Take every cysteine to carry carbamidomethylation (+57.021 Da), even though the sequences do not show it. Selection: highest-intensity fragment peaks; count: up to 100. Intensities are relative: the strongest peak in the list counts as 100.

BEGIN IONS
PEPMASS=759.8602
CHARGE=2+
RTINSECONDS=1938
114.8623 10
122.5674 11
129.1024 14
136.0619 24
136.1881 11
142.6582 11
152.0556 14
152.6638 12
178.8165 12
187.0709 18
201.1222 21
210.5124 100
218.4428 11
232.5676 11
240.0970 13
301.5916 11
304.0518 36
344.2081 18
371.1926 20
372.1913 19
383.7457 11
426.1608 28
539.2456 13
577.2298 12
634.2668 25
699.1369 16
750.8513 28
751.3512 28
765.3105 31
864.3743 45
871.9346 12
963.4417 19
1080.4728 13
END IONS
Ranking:
1. QQGEIVVMGGDEEK, highly likely
Mods: none
Molecular formula: C62H103N17O25S
Error: +1.8 ppm
Intensity explained: 36%
Cleavages seen: 4 of 13
Protein match: Eukaryotic translation initiation factor 2 subunit 1 (TGME49_313230, A0A125YGI3)
Location: 284-297
Organism: Toxoplasma gondii
Measured neutral mass: 1517.706 Da
Assignments: 129.10 [y1-H2O], 240.10 [b2-NH3], 426.16 [b4-NH3], 539.25 [b5-NH3], 634.27 [y6], 750.85 [parent-H2O++], 751.35 [parent-NH3++], 765.31 [y7], 864.37 [y8], 963.44 [y9]

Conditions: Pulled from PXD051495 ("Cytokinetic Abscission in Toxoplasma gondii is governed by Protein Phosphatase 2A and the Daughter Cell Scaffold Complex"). Origin (species): Toxoplasma gondii. The study characterizes a predicted protein phosphatase 2A complex (PP2A-2) and Daughter Cell Scaffold proteins needed for cytokinetic abscission in Toxoplasma gondii tachyzoites. Co-immunoprecipitation of epitope-tagged PP2A-A2 (myc) and PP2A-C2 (Ty) from conditional knockdown strains, with the parental DiCre strain as control, was analysed by mass spectrometry to find interacting partners, in one biological replicate; the soluble input fraction was also analysed. The enzyme used for digestion was trypsin. Acquisition instrument: Q Exactive HF.